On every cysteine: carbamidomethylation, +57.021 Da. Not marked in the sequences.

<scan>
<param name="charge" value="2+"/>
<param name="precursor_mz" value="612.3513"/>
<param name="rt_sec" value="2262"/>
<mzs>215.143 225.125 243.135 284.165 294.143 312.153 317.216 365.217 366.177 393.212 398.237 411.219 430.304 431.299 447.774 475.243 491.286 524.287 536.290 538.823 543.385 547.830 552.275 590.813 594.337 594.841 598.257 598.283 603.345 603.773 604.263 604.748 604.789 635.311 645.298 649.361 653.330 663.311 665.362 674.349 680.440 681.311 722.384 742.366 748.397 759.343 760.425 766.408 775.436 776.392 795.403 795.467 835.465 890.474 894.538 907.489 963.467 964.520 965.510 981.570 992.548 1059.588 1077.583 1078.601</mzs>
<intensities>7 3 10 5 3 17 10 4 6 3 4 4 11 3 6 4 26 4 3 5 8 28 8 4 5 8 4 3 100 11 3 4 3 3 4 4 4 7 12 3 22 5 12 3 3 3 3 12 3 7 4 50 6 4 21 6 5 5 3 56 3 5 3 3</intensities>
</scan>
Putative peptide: ELSVDHLLGIK
Confidence: 0.99
Other possibilities: none in contention
Modified residues: none
Formula: C55H94N14O17
Precursor mass error: -3.3 ppm
Backbone bonds with an ion: 10 of 10
Protein: Aspartate carbamoyltransferase (pyrB, A0ABY0LSF1)
Observed mass: 1222.688 Da
Residues the ladder does not order: none
Assigned peaks: p-H2O++ (603.345), y(9)+ (981.570), y(7)+ (795.467), y(10)++ (547.830), y(9)++ (491.286), y(6)+ (680.440), y(8)+ (894.538), b(3)-H2O+ (312.153), y(4)+ (430.304), y(3)+ (317.216), b(2)+ (243.135), y(5)+ (543.385), b(7)-H2O+ (776.392), a(2)+ (215.143), b(6)-H2O+ (663.311), y(8)++ (447.774), b(8)+ (907.489), int. DHL (366.177), b(6)+ (681.311), y(10)-H2O++ (538.823), b(9)+ (964.520), b(10)-H2O+ (1059.588), b(4)-H2O+ (411.219), y(7)++ (398.237), b(10)+ (1077.583), b(2)-H2O+ (225.125)

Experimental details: Species sampled: Flavobacterium sp. F52. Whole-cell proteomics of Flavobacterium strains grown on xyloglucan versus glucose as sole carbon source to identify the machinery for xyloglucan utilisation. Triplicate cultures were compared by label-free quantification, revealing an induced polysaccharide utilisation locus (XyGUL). Recorded for this sample: strain: DSM2064 (UW101); material: whole cells; medium: minimal A medium with glucose. Digested with trypsin. What were the spectra measured on? Orbitrap Fusion.